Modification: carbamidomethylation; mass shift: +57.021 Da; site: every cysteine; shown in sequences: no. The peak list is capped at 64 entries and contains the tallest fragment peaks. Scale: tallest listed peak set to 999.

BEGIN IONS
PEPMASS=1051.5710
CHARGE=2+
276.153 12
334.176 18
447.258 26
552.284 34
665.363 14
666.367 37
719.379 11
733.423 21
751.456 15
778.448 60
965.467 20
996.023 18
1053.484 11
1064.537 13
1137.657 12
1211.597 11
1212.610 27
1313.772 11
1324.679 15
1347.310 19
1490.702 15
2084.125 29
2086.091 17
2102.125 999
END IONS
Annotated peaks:
y2 276.153
b3 334.176
b4 447.258
b6 665.363
y12++ 719.379
b7 778.448
y8 965.467
y9 1064.537
b10 1137.657
y10 1211.597
y11 1324.679
p 2102.125
Top hit: IGYIFALLFVNKNFGEEK
Certainty: 90%
Alternative assignments: n/a
Calculated monoisotopic mass: 2101.1248 Da; Error: +1.3 ppm; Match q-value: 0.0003; Species: Mus musculus

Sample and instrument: Species: Mus musculus. Recorded for this sample: treatment: proximity-dependent biotinylation of Lima1 interactors; extract: anti-biotin antibody enrichment of biotinylated peptides. The digesting enzyme was trypsin. Measurements were performed with timsTOF Pro as the instrument. The software merged each recognised isotope cluster into one peak at charge 1.